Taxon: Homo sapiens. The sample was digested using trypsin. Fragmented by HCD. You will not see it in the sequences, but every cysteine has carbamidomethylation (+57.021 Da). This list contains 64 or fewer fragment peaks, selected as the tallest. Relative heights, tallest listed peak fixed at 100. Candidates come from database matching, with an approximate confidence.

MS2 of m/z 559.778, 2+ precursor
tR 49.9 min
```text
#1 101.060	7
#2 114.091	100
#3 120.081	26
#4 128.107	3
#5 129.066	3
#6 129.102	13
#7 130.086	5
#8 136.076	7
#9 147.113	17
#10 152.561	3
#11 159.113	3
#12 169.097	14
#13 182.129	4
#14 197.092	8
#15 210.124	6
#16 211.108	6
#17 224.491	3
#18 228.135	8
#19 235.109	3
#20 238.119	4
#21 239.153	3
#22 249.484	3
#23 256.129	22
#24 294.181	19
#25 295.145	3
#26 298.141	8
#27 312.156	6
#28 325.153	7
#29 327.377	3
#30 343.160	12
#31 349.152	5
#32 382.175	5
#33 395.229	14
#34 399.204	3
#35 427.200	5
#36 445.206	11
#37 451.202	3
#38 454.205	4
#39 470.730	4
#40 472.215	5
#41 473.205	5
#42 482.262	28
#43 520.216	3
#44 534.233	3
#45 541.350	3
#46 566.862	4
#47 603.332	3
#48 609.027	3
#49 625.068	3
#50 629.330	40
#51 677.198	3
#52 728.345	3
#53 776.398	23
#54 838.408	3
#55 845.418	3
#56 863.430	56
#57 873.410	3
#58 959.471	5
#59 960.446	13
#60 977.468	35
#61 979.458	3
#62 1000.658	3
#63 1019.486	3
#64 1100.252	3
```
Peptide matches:
* [Acetyl]-VNSFFSTFK (99%)
Modifications: acetylation on the N-terminus | Elemental formula: C54H75N11O15 | Theoretical neutral mass: 1117.5444 Da | Matched intensity: 75% | Bonds covered: 8 of 8 | Species: Homo sapiens | Stretches of unproven order: none
What each peak is:
- 114.091: a1
- 120.081: immonium F
- 129.102: y1-H2O
- 130.086: y1-NH3
- 147.113: y1
- 228.135: a2
- 235.109: int(SF)
- 238.119: b2-H2O
- 256.129: b2
- 294.181: y2
- 295.145: int(FF)
- 325.153: b3-H2O
- 343.160: b3
- 349.152: int(NSF)
- 382.175: int(SFF)
- 395.229: y3
- 472.215: b4-H2O
- 473.205: b4-NH3
- 482.262: y4
- 629.330: y5
- 776.398: y6
- 845.418: y7-H2O
- 863.430: y7
- 959.471: y8-H2O
- 960.446: y8-NH3
- 977.468: y8